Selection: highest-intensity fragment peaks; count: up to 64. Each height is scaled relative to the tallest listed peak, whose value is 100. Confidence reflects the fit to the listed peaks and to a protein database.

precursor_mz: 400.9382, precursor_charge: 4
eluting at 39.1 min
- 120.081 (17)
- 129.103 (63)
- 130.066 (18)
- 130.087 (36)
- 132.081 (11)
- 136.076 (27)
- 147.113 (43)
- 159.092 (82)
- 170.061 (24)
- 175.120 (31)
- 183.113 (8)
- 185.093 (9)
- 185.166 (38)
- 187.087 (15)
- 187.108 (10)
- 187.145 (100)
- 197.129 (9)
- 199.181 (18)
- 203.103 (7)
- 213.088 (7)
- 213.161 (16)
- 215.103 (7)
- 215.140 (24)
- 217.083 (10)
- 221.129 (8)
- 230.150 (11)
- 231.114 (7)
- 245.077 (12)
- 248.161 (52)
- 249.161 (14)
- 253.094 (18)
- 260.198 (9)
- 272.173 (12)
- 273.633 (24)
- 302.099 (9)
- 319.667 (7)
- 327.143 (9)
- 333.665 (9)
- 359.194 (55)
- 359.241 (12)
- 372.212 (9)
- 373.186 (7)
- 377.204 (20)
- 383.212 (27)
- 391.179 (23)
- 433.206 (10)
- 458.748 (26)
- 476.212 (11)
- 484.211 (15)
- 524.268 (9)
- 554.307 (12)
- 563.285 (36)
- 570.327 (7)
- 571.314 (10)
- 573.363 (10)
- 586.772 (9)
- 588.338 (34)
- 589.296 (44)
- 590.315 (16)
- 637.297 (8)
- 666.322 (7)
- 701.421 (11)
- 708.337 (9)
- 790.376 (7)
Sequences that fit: {"HDGKEVDEGAWETK": "99%"}
Modified residues: none
Monoisotopic mass: 1599.7165 Da
Mass error: +4.5 ppm
Share of listed intensity explained: 39%
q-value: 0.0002
Source protein: Protein LYRIC (MTDH, Q86UE4)
Order taken from the database: H1-D2, G3-V6, E8-G9
Peak identities: 159.092 -> immonium W, 129.103 -> y1-18, 359.194 -> y3-18, 248.161 -> y2, 147.113 -> y1, 563.285 -> y4, 130.087 -> y1-17, 273.633 -> y4-17(2+), 391.179 -> b7(2+), 377.204 -> y3, 253.094 -> b2, 484.211 -> b9(2+), 230.150 -> y2-18, 333.665 -> b6(2+), 302.099 -> int DEG, 666.322 -> b6

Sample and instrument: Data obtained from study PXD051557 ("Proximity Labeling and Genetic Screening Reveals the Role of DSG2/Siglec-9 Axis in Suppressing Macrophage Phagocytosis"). Source organism: Homo sapiens. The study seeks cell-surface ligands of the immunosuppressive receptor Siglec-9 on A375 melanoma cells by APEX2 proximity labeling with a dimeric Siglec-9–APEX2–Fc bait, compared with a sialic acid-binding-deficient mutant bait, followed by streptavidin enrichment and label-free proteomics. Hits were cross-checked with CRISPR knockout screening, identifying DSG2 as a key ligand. Recorded for this sample: strain: A375 melanoma cell line; material: cells; extract: streptavidin enrichment of biotinylated proteins. Digestion protease: trypsin. Which instrument and fragmentation? Q Exactive and HCD.